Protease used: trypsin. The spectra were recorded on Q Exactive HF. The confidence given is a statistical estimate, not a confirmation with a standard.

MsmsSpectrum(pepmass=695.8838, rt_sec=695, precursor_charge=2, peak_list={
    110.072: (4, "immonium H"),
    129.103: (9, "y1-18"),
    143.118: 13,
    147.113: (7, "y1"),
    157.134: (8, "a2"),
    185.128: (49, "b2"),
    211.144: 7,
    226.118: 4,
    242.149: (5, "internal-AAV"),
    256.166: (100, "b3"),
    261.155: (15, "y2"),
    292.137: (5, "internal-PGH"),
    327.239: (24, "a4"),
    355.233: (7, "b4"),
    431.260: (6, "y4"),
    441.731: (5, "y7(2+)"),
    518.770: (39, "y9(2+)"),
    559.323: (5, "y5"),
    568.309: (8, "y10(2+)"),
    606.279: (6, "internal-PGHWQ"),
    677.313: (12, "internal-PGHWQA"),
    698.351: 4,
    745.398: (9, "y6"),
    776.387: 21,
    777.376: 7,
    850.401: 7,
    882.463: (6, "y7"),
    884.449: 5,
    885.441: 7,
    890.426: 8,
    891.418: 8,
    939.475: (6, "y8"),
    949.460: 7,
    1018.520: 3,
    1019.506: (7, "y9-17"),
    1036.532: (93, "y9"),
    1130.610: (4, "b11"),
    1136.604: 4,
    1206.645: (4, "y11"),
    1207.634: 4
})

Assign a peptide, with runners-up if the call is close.
IAAVPGHWQAVNK
Probability: 0.99